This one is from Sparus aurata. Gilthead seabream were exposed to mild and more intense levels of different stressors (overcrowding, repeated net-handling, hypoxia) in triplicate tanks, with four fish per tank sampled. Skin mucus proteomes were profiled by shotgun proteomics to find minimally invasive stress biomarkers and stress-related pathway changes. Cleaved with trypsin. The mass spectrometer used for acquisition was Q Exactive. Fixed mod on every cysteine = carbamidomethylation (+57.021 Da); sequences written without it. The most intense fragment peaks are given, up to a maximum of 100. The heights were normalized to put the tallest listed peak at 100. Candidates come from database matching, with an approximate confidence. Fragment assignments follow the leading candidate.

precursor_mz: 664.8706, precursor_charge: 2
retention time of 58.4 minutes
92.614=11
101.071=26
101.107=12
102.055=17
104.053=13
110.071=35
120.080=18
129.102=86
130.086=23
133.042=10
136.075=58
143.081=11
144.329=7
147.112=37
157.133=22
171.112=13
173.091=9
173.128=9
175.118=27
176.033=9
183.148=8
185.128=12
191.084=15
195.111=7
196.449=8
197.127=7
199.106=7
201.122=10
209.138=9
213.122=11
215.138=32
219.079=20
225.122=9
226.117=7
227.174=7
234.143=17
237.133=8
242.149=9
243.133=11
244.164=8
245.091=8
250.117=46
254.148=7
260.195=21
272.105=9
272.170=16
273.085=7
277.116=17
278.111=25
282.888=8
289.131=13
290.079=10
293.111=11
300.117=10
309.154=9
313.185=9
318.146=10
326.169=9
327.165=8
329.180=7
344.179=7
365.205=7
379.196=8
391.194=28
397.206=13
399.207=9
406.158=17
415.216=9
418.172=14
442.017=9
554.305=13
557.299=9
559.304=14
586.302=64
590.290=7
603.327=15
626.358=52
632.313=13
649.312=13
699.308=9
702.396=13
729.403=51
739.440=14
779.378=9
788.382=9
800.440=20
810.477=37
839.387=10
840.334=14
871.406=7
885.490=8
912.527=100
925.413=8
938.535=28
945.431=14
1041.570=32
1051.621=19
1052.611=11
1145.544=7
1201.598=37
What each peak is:
175.118: y1 +R
272.170: y2 +P
626.358: y5 +PEK
739.440: y6 +L
810.477: y7 +A
938.535: y8 +Q
1051.621: y9 +L
278.111: b2 +NY
391.194: b3 +L
590.290: b5 +QA
250.117: a2
313.185: int. LQA
101.071: immonium Q
101.107: immonium K
102.055: immonium E
136.075: immonium Y
Matches: {"NYLQALPEKPR": "very high"}
Molecular formula: C60H97N17O17
Theoretical neutral mass: 1327.7248 Da
Explained intensity: 25%
From protein: Mitogen-activated protein kinase (MAPK3, A0A671UCI2)
Location: 292-302
Protein's organism: Sparus aurata
Residues whose order the peaks leave open: N1-Y2, P7-K9
Looks chimeric with: KCEPIVMTVPR, charge 2, m/z 665.35; its peaks: b2 289.131, b3 418.172, y5 603.327, y6 702.396, y8 912.527, y9 1041.570, y10 1201.598